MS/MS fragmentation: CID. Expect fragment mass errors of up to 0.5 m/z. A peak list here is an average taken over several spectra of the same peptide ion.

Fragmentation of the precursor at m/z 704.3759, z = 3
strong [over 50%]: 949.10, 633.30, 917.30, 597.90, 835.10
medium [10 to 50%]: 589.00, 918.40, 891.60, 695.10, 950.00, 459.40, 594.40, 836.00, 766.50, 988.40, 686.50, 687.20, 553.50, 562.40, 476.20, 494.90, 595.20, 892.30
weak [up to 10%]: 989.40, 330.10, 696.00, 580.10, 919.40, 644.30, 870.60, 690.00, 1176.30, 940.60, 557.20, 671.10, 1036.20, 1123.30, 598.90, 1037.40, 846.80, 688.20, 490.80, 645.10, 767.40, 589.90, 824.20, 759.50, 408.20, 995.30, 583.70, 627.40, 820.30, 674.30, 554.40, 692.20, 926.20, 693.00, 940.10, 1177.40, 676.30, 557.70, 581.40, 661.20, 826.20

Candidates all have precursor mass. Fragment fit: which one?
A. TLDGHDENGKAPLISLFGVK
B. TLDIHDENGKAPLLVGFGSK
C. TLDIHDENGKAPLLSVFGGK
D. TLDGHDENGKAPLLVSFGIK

TLDIHDENGKAPLLSVFGGK, listed as C.

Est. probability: 0.99
Fragment annotation: {"y(4)": 408.20, "y(6)": 594.40, "y(8)": 820.30, "y(9)": 917.30, "y(9)^2": 459.40, "y(10)": 988.40, "y(10)^2": 494.90, "y(13)^2": 644.30, "y(15)^2": 766.50, "y(16)^2": 835.10, "y(17)^2": 891.60, "y(18)^2": 949.10, "y(18)^3": 633.30, "b(3)": 330.10, "b(5)": 580.10, "b(6)": 695.10, "b(7)": 824.20, "b(9)": 995.30, "b(10)": 1123.30, "b(10)^2": 562.40, "b(11)^2": 597.90, "b(14)^2": 759.50, "b(6) M+1": 696.00, "y(9) M+1": 918.40, "y(10) M+1": 989.40}